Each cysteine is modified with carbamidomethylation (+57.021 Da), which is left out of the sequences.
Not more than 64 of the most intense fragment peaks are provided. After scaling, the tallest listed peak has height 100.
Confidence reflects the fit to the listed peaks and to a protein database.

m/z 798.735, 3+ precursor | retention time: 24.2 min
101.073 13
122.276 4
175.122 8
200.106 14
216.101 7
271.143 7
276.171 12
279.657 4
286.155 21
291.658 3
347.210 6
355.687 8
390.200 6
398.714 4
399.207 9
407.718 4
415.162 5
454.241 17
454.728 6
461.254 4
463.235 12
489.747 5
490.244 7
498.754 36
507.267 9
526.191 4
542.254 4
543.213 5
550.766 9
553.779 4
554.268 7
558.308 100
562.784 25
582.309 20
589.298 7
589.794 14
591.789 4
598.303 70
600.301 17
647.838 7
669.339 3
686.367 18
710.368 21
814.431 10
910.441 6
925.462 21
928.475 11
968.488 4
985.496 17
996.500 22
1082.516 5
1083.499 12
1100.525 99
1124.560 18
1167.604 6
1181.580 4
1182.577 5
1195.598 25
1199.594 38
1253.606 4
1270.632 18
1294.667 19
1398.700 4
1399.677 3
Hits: {"REPAQQSQAQAVN(+0.98)GNQQPNATR": 0.99}
Modifications: deamidation on N13
Molecular formula: C95H156N36O37
Share of listed intensity explained: 94%
Backbone bonds with an ion: 18 of 21
Source protein: Cell division protein SepF (sepF, A0A1D2LWH4)
Location: 32-53
Fragment assignments:
- immonium Q, 101.073
- y1, 175.122
- int(AQ), 200.106
- int(QS), 216.101
- y5-NH3++, 271.143
- y2, 276.171
- y5++, 279.657
- b2, 286.155
- b5++, 291.658
- y3, 347.210
- b6++, 355.687
- b7-H2O++, 390.200
- y7-H2O++, 398.714
- b7++, 399.207
- y7++, 407.718
- int(N(+0.98)GNQ), 415.162
- y4, 461.254
- b8++, 463.235
- b9-H2O++, 489.747
- b9-NH3++, 490.244
- b9++, 498.754
- y10-NH3++, 542.254
- y10++, 550.766
- b10-H2O++, 553.779
- b10-NH3++, 554.268
- y5, 558.308
- b10++, 562.784
- b5, 582.309
- b11-H2O++, 589.298
- b11-NH3++, 589.794
- y11-NH3++, 591.789
- b11++, 598.303
- y11++, 600.301
- b12++, 647.838
- y6-NH3, 669.339
- y6, 686.367
- b6, 710.368
- y7, 814.431
- b17-NH3++, 910.441
- b8, 925.462
- y8, 928.475
- y9, 985.496
- b9, 996.500
- y10-H2O, 1082.516
- y10-NH3, 1083.499
- y10, 1100.525
- b10, 1124.560
- a11, 1167.604
- y11-H2O, 1181.580
- y11-NH3, 1182.577
- b11, 1195.598
- y11, 1199.594
- y12-NH3, 1253.606
- y12, 1270.632
- b12, 1294.667
- y13, 1398.700

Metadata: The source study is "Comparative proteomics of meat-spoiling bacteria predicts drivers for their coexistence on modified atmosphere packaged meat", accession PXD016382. Protease for the digest: trypsin. Instrument: Q Exactive HF-X (fragmentation by HCD).